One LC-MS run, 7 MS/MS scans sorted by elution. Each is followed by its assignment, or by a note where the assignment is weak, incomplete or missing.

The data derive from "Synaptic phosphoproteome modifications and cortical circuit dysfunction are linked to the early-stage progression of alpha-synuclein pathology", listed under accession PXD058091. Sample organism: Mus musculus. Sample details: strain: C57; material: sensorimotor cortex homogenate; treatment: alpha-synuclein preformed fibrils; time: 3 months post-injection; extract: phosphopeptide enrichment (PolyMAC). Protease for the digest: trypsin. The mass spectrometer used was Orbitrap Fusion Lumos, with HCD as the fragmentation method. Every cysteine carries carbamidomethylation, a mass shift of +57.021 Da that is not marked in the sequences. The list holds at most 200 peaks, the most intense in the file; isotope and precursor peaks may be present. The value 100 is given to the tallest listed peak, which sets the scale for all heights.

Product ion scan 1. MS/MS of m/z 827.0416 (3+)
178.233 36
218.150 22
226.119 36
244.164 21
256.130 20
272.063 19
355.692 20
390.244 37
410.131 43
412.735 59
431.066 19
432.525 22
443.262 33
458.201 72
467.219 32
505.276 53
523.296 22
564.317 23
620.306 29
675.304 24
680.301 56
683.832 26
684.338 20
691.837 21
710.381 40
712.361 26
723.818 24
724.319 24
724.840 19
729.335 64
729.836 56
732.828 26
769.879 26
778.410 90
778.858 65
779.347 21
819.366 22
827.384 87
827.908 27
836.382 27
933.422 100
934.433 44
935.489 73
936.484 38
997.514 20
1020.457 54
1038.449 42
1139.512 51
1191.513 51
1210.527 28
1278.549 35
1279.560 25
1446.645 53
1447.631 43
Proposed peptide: KLAAGAES[Phospho]PQPASGNSPSEDDRSK (90%)
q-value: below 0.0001 | Order taken from the database: K1-Q10, G14-N15, S18-E19, R22-K24
Annotated peaks:
ion	m/z
y8	933.422
b10-H3PO4	935.489
y15-H2O^2	778.858
y9	1020.457
y14	1446.645
y4	505.276
y11	1191.513
y8 isotope	934.433
b8-H3PO4	710.381
b10-H3PO4 isotope	936.484
y3	390.244
internal-PQ	226.119
y12	1278.549
y8^2	467.219
y5	620.306
y7	836.382
y12 isotope	1279.560
y14^2 isotope	724.319
y13^2	675.304
y14^2	723.818
y15-NH3^2	779.347
internal-PAS	256.130
b8-H3PO4^2	355.692

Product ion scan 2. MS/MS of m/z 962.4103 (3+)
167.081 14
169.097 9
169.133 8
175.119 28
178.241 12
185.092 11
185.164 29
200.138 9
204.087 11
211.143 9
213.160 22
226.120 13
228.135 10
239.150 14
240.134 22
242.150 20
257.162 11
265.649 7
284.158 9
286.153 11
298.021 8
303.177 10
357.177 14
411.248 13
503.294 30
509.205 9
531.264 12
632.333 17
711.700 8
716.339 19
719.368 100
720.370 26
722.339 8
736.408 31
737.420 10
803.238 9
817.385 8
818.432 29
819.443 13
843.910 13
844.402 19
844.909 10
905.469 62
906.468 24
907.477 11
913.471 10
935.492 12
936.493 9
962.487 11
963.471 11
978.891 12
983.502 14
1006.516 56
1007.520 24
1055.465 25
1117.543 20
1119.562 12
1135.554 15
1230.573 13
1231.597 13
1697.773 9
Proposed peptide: VLQKPS[Phospho]VFGSDS[Phospho]DDDETSVSESLQR (35%); VLQKPS[Phospho]VFGS[Phospho]DSDDDETSVSESLQR (35%); VLQKPSVFGS[Phospho]DS[Phospho]DDDETSVSESLQR (20%)
Positional isomers that this scan does not fully resolve.
Annotated peaks (top candidate):
ion	m/z
y6	719.368
y8	905.469
y9	1006.516
y4	503.294
y7	818.432
a2	185.164
y1	175.119
y6 isotope	720.370
y8 isotope	906.468
y9 isotope	1007.520
b2	213.160
internal-LQ	242.150
y10-H2O	1117.543
b6-NH3	716.339
y5	632.333
y10	1135.554
y8 2nd isotope	907.477
internal-QK	257.162
y2-NH3	286.153
y2	303.177

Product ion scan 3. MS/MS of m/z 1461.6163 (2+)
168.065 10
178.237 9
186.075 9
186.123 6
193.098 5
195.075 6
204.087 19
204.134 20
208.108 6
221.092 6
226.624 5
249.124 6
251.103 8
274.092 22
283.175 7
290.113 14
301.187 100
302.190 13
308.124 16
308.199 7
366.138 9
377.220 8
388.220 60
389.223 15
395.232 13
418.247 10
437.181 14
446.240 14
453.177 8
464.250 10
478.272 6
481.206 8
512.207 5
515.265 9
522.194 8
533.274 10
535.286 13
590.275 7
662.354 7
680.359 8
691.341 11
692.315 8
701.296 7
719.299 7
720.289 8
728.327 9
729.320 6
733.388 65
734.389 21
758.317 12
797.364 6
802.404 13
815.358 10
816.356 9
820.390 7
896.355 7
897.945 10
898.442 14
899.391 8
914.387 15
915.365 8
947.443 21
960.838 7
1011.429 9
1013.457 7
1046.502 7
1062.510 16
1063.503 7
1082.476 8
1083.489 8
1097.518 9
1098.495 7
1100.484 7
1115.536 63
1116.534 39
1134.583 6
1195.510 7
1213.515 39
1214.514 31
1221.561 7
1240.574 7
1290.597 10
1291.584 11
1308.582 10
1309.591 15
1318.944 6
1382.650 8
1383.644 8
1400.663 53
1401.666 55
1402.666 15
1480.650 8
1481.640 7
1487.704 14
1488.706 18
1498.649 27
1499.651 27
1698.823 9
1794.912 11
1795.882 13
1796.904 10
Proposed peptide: GYSYFTGSS[Phospho]PPLSPSTPSES[Phospho]PTFSPGK (70%); GYSYFTGS[Phospho]SPPLSPSTPSES[Phospho]PTFSPGK (25%)
Positional isomers that this scan does not fully resolve.
Annotated peaks (top candidate):
ion	m/z
y3	301.187
y7	733.388
y11-H3PO4	1115.536
y4	388.220
y14-H3PO4 isotope	1401.666
y14-H3PO4	1400.663
y11-H3PO4 isotope	1116.534
y11	1213.515
y11 isotope	1214.514
y14	1498.649
y14 isotope	1499.651
y7 isotope	734.389
y2	204.134
y15-H3PO4 isotope	1488.706
b3	308.124
y14-H3PO4 2nd isotope	1402.666
y4 isotope	389.223
y18-H3PO4^2 isotope	898.442
y15-H3PO4	1487.704
b3-H2O	290.113
internal-PPLS	395.232
y8-H3PO4	802.404
y3 isotope	302.190
y5	535.286
b7-H2O	758.317
y18-H3PO4^2	897.945
internal-YS	251.103
b4-H2O	453.177
y11-H2O	1195.510
internal-PPL	308.199
y13^2	701.296
b6	719.299
y3-H2O	283.175
b2	221.092
internal-FT	249.124
y2-H2O	186.123
a2	193.098

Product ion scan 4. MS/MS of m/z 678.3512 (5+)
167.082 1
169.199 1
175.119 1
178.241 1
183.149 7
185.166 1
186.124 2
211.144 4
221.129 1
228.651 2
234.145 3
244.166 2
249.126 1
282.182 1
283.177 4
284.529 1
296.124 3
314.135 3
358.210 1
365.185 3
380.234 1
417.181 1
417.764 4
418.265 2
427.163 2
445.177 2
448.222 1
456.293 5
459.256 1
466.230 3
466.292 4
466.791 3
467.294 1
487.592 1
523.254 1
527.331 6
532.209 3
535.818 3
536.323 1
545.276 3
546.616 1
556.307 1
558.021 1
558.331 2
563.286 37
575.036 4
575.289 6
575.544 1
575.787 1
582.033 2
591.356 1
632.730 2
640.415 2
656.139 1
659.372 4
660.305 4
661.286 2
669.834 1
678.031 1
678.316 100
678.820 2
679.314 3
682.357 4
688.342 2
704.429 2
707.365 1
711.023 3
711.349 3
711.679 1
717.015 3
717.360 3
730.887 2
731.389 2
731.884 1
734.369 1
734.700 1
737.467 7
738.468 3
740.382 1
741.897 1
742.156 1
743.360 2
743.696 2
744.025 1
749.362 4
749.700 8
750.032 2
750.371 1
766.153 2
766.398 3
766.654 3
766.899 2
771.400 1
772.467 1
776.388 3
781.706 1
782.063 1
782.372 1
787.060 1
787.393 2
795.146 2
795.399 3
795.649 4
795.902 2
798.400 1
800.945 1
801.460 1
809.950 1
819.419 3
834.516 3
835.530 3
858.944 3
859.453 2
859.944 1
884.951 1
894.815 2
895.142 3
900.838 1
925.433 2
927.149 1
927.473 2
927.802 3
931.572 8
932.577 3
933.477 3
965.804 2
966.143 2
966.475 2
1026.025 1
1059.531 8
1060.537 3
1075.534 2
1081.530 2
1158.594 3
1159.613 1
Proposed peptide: LPPGKPGVGDVSRPFS[Phospho]PPIHSSS[Phospho]PPPIAPLAR (45%); LPPGKPGVGDVSRPFS[Phospho]PPIHS[Phospho]SSPPPIAPLAR (20%); LPPGKPGVGDVSRPFS[Phospho]PPIHSS[Phospho]SPPPIAPLAR (10%); LPPGKPGVGDVS[Phospho]RPFSPPIHSSS[Phospho]PPPIAPLAR (5%)
Positional isomers that this scan does not fully resolve.
Annotated peaks (top candidate):
ion	m/z
y9	931.572
y7	737.467
a2	183.149
y5	527.331
y4	456.293
b2	211.144
internal-PGK	283.177
y9^2	466.292
y8^2	417.764
y9^2 isotope	466.791
y8	834.516
y9 isotope	932.577
y16^2	858.944
y7 isotope	738.468
b18^2	933.477
y27^3 isotope	966.143
y16^2 isotope	859.453
y27^3	965.804
y6	640.415
y27^3 2nd isotope	966.475
y4^2	228.651
y8^2 isotope	418.265
y16-H3PO4^2	809.950
b17^2	884.951
y9^2 2nd isotope	467.294
y1	175.119
internal-PGKPGV	536.323
internal-PIA	282.182

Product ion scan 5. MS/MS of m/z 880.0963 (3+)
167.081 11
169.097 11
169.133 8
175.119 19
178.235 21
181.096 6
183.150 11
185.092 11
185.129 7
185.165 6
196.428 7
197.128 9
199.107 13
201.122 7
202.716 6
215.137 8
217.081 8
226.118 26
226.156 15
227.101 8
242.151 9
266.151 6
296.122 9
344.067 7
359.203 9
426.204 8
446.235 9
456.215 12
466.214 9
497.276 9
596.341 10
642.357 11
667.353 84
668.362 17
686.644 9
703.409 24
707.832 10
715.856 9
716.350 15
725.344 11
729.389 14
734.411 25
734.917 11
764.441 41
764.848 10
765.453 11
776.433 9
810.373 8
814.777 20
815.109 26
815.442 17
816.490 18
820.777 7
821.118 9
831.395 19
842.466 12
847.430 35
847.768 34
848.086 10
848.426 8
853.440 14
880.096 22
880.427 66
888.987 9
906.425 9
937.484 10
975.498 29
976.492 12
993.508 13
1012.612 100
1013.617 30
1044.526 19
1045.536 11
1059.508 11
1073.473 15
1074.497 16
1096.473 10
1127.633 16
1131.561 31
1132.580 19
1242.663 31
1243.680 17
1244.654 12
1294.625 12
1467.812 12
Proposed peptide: APTTRGT[Phospho]PQT[Phospho]PKDDPVLTLLSNR (70%); APT[Phospho]TRGTPQT[Phospho]PKDDPVLTLLSNR (10%); APTT[Phospho]RGTPQT[Phospho]PKDDPVLTLLSNR (10%)
Positional isomers that this scan does not fully resolve.
Annotated peaks (top candidate):
ion	m/z
y9	1012.612
b7-H3PO4	667.353
precursor^3 isotope	880.427
precursor-H3PO4^3	847.430
precursor-H3PO4^3 isotope	847.768
y11	1242.663
y9 isotope	1013.617
y13^2	734.411
y6	703.409
precursor^3	880.096
y1	175.119
y7	816.490
b7-H3PO4 isotope	668.362
y10	1127.633
b10-H3PO4	1073.473
y13	1467.812
y13^2 isotope	734.917
b2	169.097
y16^2	937.484
b14-H3PO4^2	764.848
a3	242.151
internal-TTR	359.203

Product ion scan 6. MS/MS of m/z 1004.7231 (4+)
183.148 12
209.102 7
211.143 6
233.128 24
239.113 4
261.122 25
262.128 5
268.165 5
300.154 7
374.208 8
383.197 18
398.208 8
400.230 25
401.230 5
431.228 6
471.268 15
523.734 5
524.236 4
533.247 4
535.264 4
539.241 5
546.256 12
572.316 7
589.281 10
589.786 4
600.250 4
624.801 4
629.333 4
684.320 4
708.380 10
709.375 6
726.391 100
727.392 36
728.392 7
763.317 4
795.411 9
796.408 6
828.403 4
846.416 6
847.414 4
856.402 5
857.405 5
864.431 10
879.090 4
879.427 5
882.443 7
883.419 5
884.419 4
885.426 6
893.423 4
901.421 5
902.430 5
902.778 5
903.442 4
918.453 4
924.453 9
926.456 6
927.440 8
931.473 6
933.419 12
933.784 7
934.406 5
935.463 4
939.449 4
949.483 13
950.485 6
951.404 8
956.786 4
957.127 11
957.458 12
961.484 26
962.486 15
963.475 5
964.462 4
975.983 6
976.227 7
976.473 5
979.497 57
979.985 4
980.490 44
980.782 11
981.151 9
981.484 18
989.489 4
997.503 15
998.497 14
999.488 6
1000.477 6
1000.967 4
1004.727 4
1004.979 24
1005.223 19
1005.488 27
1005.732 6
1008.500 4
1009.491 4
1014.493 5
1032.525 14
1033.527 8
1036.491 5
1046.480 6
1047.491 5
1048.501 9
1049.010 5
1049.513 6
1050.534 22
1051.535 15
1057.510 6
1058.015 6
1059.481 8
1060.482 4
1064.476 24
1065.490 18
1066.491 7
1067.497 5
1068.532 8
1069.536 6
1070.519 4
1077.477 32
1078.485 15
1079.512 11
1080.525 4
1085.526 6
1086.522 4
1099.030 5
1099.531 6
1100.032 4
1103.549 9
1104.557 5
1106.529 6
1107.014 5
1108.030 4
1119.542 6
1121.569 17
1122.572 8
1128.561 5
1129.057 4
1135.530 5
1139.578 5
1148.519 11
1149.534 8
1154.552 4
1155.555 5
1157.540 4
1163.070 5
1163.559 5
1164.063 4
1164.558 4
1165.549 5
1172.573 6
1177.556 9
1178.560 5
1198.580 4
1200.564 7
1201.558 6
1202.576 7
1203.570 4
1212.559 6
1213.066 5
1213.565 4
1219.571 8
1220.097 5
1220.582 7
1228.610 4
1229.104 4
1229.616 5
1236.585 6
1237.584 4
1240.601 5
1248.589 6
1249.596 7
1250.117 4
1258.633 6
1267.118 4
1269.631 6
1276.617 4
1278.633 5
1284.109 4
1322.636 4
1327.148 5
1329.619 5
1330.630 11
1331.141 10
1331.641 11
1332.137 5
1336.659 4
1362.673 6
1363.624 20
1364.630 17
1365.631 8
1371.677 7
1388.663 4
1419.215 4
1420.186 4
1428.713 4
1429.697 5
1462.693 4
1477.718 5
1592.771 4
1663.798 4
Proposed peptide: YPLGDGCSTLLADVLQTHNTVFQEHAAPSS[Phospho]PGTAPAGR (98%)
Order taken from the database: Y1-P2, G6-C7, S8-T9, L15-V21, F22-E24, H25-A26, P28-S30, P35-R38
Annotated peaks:
ion	m/z
y8	726.391
y11-H3PO4	979.497
y8 isotope	727.392
y11	1077.477
b2	261.122
y4	400.230
a2	233.128
b10	1064.476
y12-H3PO4	1050.534
b13	1363.624
y13-H3PO4	1121.569
b13 isotope	1364.630
y12-H3PO4 isotope	1051.535
y11 isotope	1078.485
y5	471.268
internal-PL-CO	183.148
b26^3 2nd isotope	957.458
b5	546.256
b24^2 2nd isotope	1331.641
b24^2	1330.630
b26^3 isotope	957.127
y12	1148.519
b24^2 isotope	1331.141
y8-H2O	708.380
y9-H3PO4	795.411
b11	1177.556
y11-H2O	1059.481
y13-H3PO4 isotope	1122.572
y9-H3PO4^2	398.208
b9	951.404
b3	374.208
b13 2nd isotope	1365.631
internal-LAD	300.154
y8 2nd isotope	728.392
y10-H3PO4	882.443
y6	572.316
internal-HA	209.102
b12 isotope	1249.596
b21-H2O^2	1119.542
precursor-NH3^4	1000.477
y21-H3PO4^2	1057.510
b12	1248.589
y9-H3PO4 isotope	796.408
y21-H3PO4^2 isotope	1058.015
y23-NH3^2	1212.559
b4	431.228
y14-H3PO4	1258.633
b10-H2O	1046.480
internal-PL	211.143
internal-PLG	268.165
y23-NH3^2 isotope	1213.066
y24-H3PO4^2 2nd isotope	1229.616
b11 isotope	1178.560
y4 isotope	401.230
b10-H2O isotope	1047.491
b2 isotope	262.128
b21^2	1128.561
y25^2	1327.148
y11^2	539.241
b24^2 3rd isotope	1332.137
y11-H2O isotope	1060.482
y23-NH3^2 2nd isotope	1213.565
y33^3	1157.540
internal-TH	239.113
y27^2	1420.186
y7	629.333
b20-NH3^2	1070.519
internal-PLGDGC	600.250
y24-H3PO4^2 isotope	1229.104
precursor^4	1004.727
b21^2 isotope	1129.057
b14	1462.693
y24-H3PO4^2	1228.610
b7	763.317
b26^3	956.786

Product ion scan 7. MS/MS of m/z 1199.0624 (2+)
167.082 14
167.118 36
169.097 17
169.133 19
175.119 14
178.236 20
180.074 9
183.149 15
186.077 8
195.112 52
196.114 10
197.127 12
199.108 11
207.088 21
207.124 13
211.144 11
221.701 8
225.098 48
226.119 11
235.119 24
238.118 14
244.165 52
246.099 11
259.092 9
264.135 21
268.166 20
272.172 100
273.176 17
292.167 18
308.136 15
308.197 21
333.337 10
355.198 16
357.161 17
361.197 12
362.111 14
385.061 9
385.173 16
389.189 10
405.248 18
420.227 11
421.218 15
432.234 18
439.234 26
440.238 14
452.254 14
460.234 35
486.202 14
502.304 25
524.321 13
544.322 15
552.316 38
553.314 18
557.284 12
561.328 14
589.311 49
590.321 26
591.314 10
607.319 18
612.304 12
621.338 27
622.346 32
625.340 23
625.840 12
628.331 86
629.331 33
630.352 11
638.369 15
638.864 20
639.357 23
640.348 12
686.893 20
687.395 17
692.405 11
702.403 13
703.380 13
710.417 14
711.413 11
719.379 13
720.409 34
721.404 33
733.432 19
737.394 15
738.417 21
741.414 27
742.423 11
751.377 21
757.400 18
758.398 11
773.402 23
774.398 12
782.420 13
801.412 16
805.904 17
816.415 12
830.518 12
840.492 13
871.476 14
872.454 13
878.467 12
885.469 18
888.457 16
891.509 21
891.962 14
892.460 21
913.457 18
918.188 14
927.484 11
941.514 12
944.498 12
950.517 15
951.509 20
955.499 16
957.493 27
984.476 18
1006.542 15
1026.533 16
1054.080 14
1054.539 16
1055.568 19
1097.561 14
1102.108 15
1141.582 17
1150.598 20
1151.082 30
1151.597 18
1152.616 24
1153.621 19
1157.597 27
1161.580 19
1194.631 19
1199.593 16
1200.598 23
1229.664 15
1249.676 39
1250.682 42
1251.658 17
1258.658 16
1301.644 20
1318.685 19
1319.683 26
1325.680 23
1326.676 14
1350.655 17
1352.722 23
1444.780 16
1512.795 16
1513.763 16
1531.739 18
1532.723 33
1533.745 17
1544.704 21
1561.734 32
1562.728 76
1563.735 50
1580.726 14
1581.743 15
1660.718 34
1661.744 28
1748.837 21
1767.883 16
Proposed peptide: HSTLLSVPDSTLASMFSPSS[Phospho]PR (65%); HSTLLSVPDSTLAS[Phospho]MFSPSSPR (10%); HSTLLSVPDSTLASMFS[Phospho]PSSPR (10%)
Positional isomers that this scan does not fully resolve.
Annotated peaks (top candidate):
ion	m/z
y2	272.172
b2	225.098
b5	552.316
b7-H2O	720.409
y15-H3PO4	1561.734
b6-H2O	621.338
b4	439.234
b6	639.357
b7	738.417
b2-H2O	207.088
y11-H3PO4	1161.580
y2 isotope	273.176
b12	1251.658
b4-H2O	421.218
b3-H2O	308.136
y1	175.119
b4 isotope	440.238
a7	710.417
a5	524.321
y6-H3PO4	612.304